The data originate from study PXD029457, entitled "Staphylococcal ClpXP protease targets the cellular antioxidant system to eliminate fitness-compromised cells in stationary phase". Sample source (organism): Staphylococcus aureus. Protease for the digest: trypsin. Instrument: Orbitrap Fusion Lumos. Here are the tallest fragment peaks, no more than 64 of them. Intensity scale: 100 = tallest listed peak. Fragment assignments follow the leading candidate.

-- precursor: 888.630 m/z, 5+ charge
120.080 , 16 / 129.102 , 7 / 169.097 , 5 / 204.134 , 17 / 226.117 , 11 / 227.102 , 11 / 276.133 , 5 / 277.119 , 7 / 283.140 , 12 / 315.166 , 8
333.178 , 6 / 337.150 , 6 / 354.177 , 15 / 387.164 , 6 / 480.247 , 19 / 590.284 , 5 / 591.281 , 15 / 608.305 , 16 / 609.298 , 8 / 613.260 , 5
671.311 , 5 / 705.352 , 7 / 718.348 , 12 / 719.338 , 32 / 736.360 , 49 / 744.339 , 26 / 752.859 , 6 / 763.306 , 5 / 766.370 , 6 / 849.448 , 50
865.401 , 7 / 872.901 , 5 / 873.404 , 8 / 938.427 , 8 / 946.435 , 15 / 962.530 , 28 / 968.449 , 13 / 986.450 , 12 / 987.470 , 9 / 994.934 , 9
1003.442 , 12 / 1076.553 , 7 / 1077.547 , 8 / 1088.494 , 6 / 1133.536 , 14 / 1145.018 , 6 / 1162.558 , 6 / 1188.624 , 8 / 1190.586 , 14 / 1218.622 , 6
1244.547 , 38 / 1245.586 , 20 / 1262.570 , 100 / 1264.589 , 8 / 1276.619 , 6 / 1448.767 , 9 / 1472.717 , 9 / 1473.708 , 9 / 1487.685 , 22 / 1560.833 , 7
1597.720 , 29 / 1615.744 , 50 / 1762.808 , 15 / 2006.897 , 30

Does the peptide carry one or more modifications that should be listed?
No, nothing to report.

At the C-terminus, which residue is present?
Lysine [K].

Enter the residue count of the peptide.
It has 38 residues.

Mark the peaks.
y2 +GK at 204.134, y3 +E at 333.178, y4 +F at 480.247, y5 +Q at 608.305, y6 +Q at 736.360, y7 +L at 849.448, y8 +L at 962.530, y10 +PE at 1188.624, y14 at 1560.833, y19++ at 1076.553, b5++ at 315.166, b6 +H at 766.370, b8 +GY at 986.450, b9 +F at 1133.536, b10 +E at 1262.570, b12 +PQ at 1487.685, b12++ at 744.339, b13 +Q at 1615.744, b14 +F at 1762.808, b15++ +E at 946.435, b16++ +N at 1003.442, b27++ at 1597.720, y1-H2O at 129.102, y5-H2O at 590.284, y5-NH3 at 591.281, y6-H2O at 718.348, y6-NH3 at 719.338, b8-H2O at 968.449, b10-H2O at 1244.547, b11-H2O++ at 671.311, b14-H2O++ at 872.901, b14-NH3++ at 873.404, b16-NH3++ at 994.934, int PA at 169.097, int PQ at 226.117, int EP at 227.102, int QF at 276.133, int FE at 277.119, int NPA at 283.140, int PQQ at 354.177, Imm-F at 120.080

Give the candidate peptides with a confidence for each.
1. ELKEEHGYFEPQQFENPANPEVHELTTGPELLQQFEGK: 99%

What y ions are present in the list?
y2, y3, y4, y5, y6, y7, y8, y10, y14 and y19.